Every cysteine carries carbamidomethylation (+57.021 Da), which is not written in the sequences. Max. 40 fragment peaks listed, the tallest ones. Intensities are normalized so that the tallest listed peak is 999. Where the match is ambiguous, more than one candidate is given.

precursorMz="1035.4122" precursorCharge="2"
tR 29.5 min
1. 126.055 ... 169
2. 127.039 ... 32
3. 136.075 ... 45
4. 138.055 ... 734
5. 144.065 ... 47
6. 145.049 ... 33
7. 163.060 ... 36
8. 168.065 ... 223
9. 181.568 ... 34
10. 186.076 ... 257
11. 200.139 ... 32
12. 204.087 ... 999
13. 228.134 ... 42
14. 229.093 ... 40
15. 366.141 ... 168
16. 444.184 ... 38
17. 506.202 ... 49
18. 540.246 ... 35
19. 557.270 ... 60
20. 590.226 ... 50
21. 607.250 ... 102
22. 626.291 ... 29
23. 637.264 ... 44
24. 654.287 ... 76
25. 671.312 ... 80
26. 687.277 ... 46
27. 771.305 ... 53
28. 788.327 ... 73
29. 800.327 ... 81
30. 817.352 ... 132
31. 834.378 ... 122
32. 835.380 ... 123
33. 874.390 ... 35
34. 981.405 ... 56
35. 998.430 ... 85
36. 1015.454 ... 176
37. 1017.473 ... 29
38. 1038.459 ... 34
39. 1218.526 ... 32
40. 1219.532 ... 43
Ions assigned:
m/z 204.087: oxonium HexNAc
m/z 138.055: oxonium HexNAc fragment
m/z 186.076: oxonium HexNAc-H2O
m/z 168.065: oxonium HexNAc-2H2O
m/z 1015.454: Y0
m/z 366.141: oxonium HexHexNAc
m/z 817.352: b7-NH3
m/z 835.380: b7 isotope
m/z 834.378: b7
m/z 671.312: b6
m/z 654.287: b6-NH3
m/z 788.327: y6
m/z 557.270: b5
m/z 771.305: y6-NH3
m/z 506.202: int. NNNY
m/z 144.065: oxonium HexNAc fragment
m/z 687.277: y5
m/z 136.075: immonium Y
m/z 1219.532: Y1 isotope
m/z 228.134: b2
m/z 229.093: int. NN
m/z 444.184: int. TNNN
m/z 540.246: b5-NH3
m/z 1218.526: Y1
m/z 200.139: a2
Candidate sequences:
#1 N(+1054.37)ITNNNYY: 0.90
PTMs: an N-glycan of composition HexNAc2Hex4 on N1 | Chemical formula: C84H128N14O46 | Calculated mass: 2068.8107 Da | Precursor mass error: -0.4 ppm | Cleavages seen: 5 of 7 | Protein match: Transmembrane protein 106B (TMEM106B, Q9NUM4) | Residues: 151-158 | Organism: Homo sapiens | Neutral mass: 2068.810 Da

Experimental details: Origin (species): Homo sapiens. Digestion enzyme: chymotrypsin. Mass spectrometer: Orbitrap Eclipse. Fragmentation method: HCD.